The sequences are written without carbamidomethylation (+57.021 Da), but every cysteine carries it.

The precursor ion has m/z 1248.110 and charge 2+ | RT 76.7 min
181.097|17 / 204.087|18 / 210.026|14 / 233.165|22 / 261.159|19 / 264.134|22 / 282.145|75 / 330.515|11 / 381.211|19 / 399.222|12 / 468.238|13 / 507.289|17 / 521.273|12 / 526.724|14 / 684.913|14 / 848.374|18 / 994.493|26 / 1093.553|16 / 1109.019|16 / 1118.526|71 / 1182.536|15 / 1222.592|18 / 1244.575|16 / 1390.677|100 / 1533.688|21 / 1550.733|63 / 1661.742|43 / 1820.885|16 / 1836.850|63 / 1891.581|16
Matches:
* LFPTTVSAQCPAEVKDEDNFVK (90%)
Share of listed intensity explained: 56%
Cleavages seen: 8 of 21
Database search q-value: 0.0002
From protein: Fetuin B (fetub, A0A1S3KK24)
Location: 481-502
Precursor neutral mass: 2494.205 Da
Peptide ends: one end was not made by the enzyme
Order taken from the database: L1-F2, P3-V6, S7-Q9, P11-A12, K15-D18, N19-K22
What each peak is: [(233.165, "a2"), (261.159, "b2"), (399.222, "internal-PTTV"), (507.289, "y4"), (848.374, "y7-H2O"), (994.493, "y8"), (1093.553, "y9"), (1109.019, "y20-H2O^2"), (1222.592, "y10"), (1390.677, "y12"), (1533.688, "y13-NH3"), (1550.733, "y13"), (1661.742, "y14-NH3"), (1836.850, "y16")]

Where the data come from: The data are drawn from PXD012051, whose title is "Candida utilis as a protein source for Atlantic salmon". Source species: Salmo salar. Conditions of this sample: material: blood plasma. Enzymatic digestion was performed using trypsin. MS/MS acquired on Q Exactive.